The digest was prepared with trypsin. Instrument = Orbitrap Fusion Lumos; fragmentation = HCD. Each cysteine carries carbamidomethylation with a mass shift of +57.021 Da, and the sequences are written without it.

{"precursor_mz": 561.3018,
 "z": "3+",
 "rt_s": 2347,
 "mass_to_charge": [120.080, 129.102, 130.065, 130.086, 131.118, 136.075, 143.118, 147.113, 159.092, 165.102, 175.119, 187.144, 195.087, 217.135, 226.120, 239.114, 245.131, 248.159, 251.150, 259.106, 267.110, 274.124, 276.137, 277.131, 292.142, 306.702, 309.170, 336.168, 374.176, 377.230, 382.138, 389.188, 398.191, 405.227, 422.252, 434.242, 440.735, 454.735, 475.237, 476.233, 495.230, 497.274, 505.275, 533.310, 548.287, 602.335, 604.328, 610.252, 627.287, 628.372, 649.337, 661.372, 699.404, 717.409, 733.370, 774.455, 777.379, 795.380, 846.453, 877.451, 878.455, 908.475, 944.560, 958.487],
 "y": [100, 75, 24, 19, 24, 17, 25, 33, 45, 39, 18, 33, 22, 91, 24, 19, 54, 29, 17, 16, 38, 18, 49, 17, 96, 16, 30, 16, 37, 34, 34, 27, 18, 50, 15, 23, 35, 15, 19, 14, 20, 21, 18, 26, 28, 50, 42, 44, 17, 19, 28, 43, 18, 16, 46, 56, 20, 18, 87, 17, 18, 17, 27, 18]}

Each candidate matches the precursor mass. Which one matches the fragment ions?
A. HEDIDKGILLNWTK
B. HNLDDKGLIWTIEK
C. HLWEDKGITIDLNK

Selected: A, HEDIDKGILLNWTK. Matched b and y ions stand at 12 for A, 1 for B and 2 for C.

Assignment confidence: 99%
Matched peaks:
129.102 y1-H2O
774.455 y6
159.092 imm(W)
610.252 b5
661.372 y5
267.110 b2
382.138 b3
147.113 y1
248.159 y2
548.287 y4
389.188 b7-H2O²⁺
944.560 y8
434.242 y3
495.230 b4
130.086 y1-NH3
239.114 a2
398.191 b7²⁺
795.380 b7
699.404 y12-H2O²⁺
454.735 b8²⁺